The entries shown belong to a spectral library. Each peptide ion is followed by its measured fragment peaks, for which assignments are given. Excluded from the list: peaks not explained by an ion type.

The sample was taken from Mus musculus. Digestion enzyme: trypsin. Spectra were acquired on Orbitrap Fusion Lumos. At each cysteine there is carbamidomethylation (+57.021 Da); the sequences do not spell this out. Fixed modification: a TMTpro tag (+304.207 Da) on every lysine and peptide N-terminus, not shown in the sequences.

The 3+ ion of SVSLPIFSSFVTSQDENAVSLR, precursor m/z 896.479
mz:120.081 ab:304 (immonium F), mz:175.119 ab:143 (y1), mz:183.149 ab:119 (int LP-CO), mz:201.123 ab:42 (int SL), mz:211.144 ab:88 (int LP), mz:235.107 ab:45 (int FS)
mz:288.203 ab:39 (y2), mz:358.211 ab:54 (y3-NH3), mz:375.235 ab:187 (y3), mz:392.246 ab:65 (b1), mz:474.303 ab:61 (y4), mz:491.315 ab:96 (b2)
mz:545.340 ab:55 (y5), mz:560.336 ab:134 (b3-H2O), mz:578.346 ab:328 (b3), mz:659.383 ab:96 (y6), mz:663.435 ab:108 (a4), mz:673.420 ab:267 (b4-H2O)
mz:691.430 ab:999 (b4), mz:788.425 ab:210 (y7), mz:788.483 ab:472 (b5), mz:873.573 ab:66 (a6), mz:901.567 ab:520 (b6), mz:903.452 ab:164 (y8)
mz:1014.485 ab:57 (y9-NH3), mz:1031.509 ab:111 (y9), mz:1048.636 ab:111 (b7), mz:1118.541 ab:256 (y10), mz:1204.687 ab:74 (b9-H2O), mz:1219.589 ab:431 (y11)
mz:1318.657 ab:174 (y12), mz:1465.723 ab:61 (y13), mz:1552.754 ab:39 (y14), mz:1639.786 ab:47 (y15)
Posterior probability: 0.99

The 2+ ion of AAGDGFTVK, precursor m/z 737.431
mz:120.080 ab:151 (immonium F), mz:305.214 ab:728 (tag ion), mz:348.256 ab:304 (a1), mz:376.251 ab:636 (b1), mz:447.288 ab:188 (b2), mz:451.320 ab:999 (y1)
mz:504.310 ab:88 (b3), mz:550.389 ab:196 (y2), mz:619.336 ab:512 (b4), mz:651.436 ab:191 (y3), mz:676.358 ab:215 (b5), mz:795.430 ab:257 (a6)
mz:823.426 ab:315 (b6), mz:855.525 ab:237 (y5), mz:906.464 ab:90 (b7-H2O), mz:924.475 ab:185 (b7), mz:970.549 ab:81 (y6), mz:1005.526 ab:76 (b8-H2O)
mz:1023.540 ab:97 (b8), mz:1027.573 ab:166 (y7), mz:1098.611 ab:93 (y8)
Posterior probability: 0.99